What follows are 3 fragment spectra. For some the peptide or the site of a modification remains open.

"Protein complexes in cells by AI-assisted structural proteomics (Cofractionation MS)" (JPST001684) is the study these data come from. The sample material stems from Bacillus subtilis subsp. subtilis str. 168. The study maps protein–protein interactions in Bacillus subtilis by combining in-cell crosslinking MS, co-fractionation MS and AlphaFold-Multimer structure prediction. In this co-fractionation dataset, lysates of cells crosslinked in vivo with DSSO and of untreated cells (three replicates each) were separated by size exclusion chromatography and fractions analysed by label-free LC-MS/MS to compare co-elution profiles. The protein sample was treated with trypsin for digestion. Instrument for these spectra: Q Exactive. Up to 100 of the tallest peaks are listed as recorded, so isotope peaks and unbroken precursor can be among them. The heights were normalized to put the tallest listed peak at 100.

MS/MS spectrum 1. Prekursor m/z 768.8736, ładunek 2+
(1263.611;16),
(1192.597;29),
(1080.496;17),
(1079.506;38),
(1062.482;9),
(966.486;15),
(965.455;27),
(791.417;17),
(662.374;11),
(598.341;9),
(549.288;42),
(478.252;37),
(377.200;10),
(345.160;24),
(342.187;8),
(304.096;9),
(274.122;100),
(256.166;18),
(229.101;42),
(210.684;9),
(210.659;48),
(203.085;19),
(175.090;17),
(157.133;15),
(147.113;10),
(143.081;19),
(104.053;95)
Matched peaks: -
Peptide: no confident match

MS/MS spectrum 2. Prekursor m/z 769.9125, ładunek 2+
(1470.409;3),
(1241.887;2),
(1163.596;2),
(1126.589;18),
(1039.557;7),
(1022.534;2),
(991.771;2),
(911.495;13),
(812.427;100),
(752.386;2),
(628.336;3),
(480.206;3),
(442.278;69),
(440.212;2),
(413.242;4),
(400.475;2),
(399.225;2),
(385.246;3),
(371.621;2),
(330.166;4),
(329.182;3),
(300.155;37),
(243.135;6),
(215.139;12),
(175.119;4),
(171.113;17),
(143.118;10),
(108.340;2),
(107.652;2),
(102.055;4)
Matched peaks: -
Peptide: no confident match

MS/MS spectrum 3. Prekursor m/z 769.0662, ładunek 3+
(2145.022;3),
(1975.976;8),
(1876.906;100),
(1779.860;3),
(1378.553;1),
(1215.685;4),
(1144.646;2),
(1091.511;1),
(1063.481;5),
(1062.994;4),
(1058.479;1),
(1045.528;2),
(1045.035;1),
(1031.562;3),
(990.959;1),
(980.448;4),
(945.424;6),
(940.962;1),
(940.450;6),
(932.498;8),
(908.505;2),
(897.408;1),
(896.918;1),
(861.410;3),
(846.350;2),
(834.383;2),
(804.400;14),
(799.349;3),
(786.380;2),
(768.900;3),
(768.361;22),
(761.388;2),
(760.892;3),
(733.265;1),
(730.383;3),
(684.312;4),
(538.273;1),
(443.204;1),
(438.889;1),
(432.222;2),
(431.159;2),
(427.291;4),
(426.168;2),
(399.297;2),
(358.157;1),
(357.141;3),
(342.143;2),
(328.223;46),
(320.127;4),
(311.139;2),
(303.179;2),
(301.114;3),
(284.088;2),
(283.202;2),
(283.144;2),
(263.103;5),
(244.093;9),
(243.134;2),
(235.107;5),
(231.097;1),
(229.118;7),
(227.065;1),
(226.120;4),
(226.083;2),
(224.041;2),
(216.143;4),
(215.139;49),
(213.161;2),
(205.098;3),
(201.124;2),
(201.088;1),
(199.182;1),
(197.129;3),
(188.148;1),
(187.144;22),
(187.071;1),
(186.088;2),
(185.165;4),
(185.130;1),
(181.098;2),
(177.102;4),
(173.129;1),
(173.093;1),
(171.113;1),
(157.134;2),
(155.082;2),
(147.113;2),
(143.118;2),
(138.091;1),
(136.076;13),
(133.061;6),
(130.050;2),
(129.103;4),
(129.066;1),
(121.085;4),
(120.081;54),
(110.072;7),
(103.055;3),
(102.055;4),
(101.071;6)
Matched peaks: y3 303.179, y4 432.222, y7 804.400, y8 932.498, y9 1031.562, y10 1144.646, y11 1215.685, y13++ 760.892, y16 1779.860, y17 1876.906, y18 1975.976, y19++ 1045.035, b2 215.139, b3 328.223, b4 427.291, y7-H2O 786.380, b2-H2O 197.129, a2 187.144, a4 399.297, int(AG) 129.066, int(PG) 155.082, int(AL-CO) 157.134, int(EA-CO) 173.093, int(AL) 185.130, int(LV-CO) 185.165, int(EA) 201.088, int(LV) 213.161, int(PQ) 226.120, int(PGSD) 357.141, imm Q 101.071, imm E 102.055, imm F 120.081, imm F M+1 121.085, a2 M+1 188.148, b2 M+1 216.143, y13++ M+1 761.388, y19++ M+1 1045.528
Peptide: TLLVPGSDC[+71.0371]MALVKPQFEAGR picked at isotope +2
How sure: strong, 90%